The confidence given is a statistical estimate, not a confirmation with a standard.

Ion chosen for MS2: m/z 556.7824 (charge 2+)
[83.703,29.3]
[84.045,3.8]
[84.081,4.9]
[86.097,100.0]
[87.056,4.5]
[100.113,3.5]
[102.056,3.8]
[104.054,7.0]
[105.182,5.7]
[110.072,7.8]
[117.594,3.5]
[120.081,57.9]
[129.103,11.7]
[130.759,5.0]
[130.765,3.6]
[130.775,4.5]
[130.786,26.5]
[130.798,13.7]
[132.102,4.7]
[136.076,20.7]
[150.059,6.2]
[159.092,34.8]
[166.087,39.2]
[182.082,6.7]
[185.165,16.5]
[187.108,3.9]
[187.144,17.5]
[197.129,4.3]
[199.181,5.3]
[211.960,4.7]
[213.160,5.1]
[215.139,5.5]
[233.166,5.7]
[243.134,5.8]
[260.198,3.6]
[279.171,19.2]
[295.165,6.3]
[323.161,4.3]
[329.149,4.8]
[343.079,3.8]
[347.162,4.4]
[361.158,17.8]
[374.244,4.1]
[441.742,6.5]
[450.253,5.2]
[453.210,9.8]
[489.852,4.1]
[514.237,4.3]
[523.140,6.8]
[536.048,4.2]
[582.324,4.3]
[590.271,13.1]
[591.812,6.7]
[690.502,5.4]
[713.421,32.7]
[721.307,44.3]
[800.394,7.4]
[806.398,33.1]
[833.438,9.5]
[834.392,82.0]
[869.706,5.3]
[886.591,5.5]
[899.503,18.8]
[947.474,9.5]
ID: DTVHHMLLF
Est. probability: 0.98
Modifications: none
Theoretical neutral mass: 1111.5485 Da
Share of listed intensity explained: 51%
Backbone bonds with an ion: 5 of 8
Protein: Peptidyl-glycine alpha-amidating monooxygenase (PAM, P19021)
Taxon: Homo sapiens
Fragment assignments:
86.097	imm. L/I
104.054	imm. M
110.072	imm. H
120.081	imm. F
166.087	y1+
279.171	y2+
361.158	b6++
374.244	y3-H2O+
453.210	b4+
590.271	b5+
721.307	b6+
806.398	a7+
834.392	b7+
947.474	b8+

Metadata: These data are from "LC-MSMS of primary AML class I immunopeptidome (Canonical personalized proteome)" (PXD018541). Species sampled: Homo sapiens. Sample details: material: xenograft tumor from NSG mouse; clinical group: acute myeloid leukemia; extract: MHC class I peptides. Undigested sample; no protease applied. These spectra were measured on Q Exactive HF.